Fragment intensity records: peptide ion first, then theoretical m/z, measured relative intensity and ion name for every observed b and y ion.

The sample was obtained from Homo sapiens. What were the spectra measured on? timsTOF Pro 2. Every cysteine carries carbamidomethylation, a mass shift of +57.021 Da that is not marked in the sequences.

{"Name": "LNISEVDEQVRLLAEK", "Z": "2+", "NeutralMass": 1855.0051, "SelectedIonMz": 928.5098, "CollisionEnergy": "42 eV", "mass_to_charge": [341.218, 347.193, 573.361, 656.361, 771.388, 828.530, 900.431, 1085.631, 1127.558, 1200.658, 1299.727, 1428.769, 1509.827, 1515.801], "y": [0.909, 0.808, 0.768, 0.556, 0.586, 1.000, 0.606, 0.565, 0.364, 0.565, 0.303, 0.273, 0.545, 0.667], "label": ["b(3)", "y(3)", "y(5)", "b(6)", "b(7)", "y(7)", "b(8)", "y(9)", "b(10)", "y(10)", "y(11)", "y(12)", "b(13)", "y(13)"]}

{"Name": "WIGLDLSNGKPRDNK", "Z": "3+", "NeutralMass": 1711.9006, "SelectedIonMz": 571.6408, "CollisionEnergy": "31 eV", "mass_to_charge": [261.156, 300.171, 357.192, 376.183, 407.730, 464.752, 508.268, 532.284, 564.810, 591.319, 622.323, 629.337, 669.370, 678.865, 698.387, 707.376, 757.432, 763.918, 783.905, 814.453, 899.462, 928.496, 1015.528, 1128.612, 1243.639], "y": [0.375, 0.275, 0.413, 0.218, 0.466, 0.229, 0.226, 0.088, 0.598, 0.449, 0.397, 0.259, 0.198, 0.471, 0.314, 1.000, 0.198, 0.215, 0.030, 0.421, 0.171, 0.226, 0.394, 0.110, 0.176], "label": ["y(2)", "b(2)", "b(3)", "y(3)", "y(7)++", "y(8)++", "y(9)++", "y(4)", "y(10)++", "b(11)++", "y(11)++", "y(5)", "b(12)++", "y(12)++", "b(6)", "y(13)++", "y(6)", "y(14)++", "b(14)++", "y(7)", "b(8)", "y(8)", "y(9)", "y(10)", "y(11)"]}

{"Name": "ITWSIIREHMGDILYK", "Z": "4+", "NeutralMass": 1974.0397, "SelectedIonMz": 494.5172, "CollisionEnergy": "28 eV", "mass_to_charge": [536.344, 651.371, 687.864, 708.393, 720.359, 744.406, 776.901, 787.922, 839.433, 880.961], "y": [0.299, 0.330, 0.634, 0.402, 0.571, 0.339, 0.665, 1.000, 0.272, 0.442], "label": ["y(4)", "y(5)", "y(11)++", "y(6)", "b(12)++", "y(12)++", "b(13)++", "y(13)++", "y(7)", "y(14)++"]}

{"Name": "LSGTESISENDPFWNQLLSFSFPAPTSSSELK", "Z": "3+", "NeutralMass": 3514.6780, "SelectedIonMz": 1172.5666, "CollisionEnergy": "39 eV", "mass_to_charge": [389.239, 650.336, 688.351, 848.436, 904.426, 919.473, 1016.526, 1133.496, 1163.594, 1677.739], "y": [0.908, 0.933, 0.672, 0.160, 0.891, 0.782, 0.403, 0.076, 1.000, 0.168], "label": ["y(3)", "y(6)", "b(7)", "y(8)", "b(9)", "y(9)", "y(10)", "b(11)", "y(11)", "b(15)"]}

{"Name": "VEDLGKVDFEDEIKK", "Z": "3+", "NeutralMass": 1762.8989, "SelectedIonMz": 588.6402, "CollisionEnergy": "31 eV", "mass_to_charge": [229.118, 344.145, 388.292, 517.334, 632.361, 642.346, 654.346, 710.888, 741.414, 761.404, 768.401, 832.923, 908.472, 1003.509, 1023.499, 1122.568, 1307.684, 1376.622], "y": [0.299, 0.398, 0.518, 0.310, 0.134, 0.391, 0.574, 0.331, 0.352, 0.106, 1.000, 0.416, 0.468, 0.194, 0.116, 0.222, 0.194, 0.194], "label": ["b(2)", "b(3)", "y(3)", "y(4)", "y(5)", "b(6)", "y(11)++", "y(12)++", "b(7)", "y(6)", "y(13)++", "y(14)++", "y(7)", "b(9)", "y(8)", "y(9)", "y(11)", "b(12)"]}

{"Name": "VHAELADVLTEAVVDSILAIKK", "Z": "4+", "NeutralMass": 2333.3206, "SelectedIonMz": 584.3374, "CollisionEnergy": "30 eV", "mass_to_charge": [237.135, 275.208, 308.172, 368.685, 386.768, 388.292, 437.214, 444.282, 459.329, 474.761, 493.816, 525.285, 543.350, 550.298, 572.413, 578.869, 621.336, 643.390, 685.497, 693.914, 736.362, 750.456, 772.529, 799.990, 835.431, 857.503, 887.556, 938.507, 948.515, 949.564, 986.624, 1049.563, 1085.693, 1094.615, 1156.730, 1249.642, 1285.773, 1386.820], "y": [0.181, 0.145, 0.120, 0.279, 0.067, 0.093, 0.152, 0.183, 0.304, 0.140, 0.025, 0.138, 0.195, 0.309, 0.214, 0.134, 0.214, 0.205, 0.292, 0.574, 1.000, 0.558, 0.096, 0.120, 0.282, 0.129, 0.379, 0.085, 0.196, 0.074, 0.267, 0.045, 0.177, 0.111, 0.092, 0.090, 0.089, 0.071], "label": ["b(2)", "y(2)", "b(3)", "b(7)++", "y(7)++", "y(3)", "b(4)", "y(8)++", "y(4)", "b(9)++", "y(9)++", "b(10)++", "y(10)++", "b(5)", "y(5)", "y(11)++", "b(6)", "y(12)++", "y(6)", "y(13)++", "b(7)", "y(14)++", "y(7)", "y(15)++", "b(8)", "y(16)++", "y(8)", "b(18)++", "b(9)", "y(18)++", "y(9)", "b(10)", "y(10)", "b(21)++", "y(11)", "b(12)", "y(12)", "y(13)"]}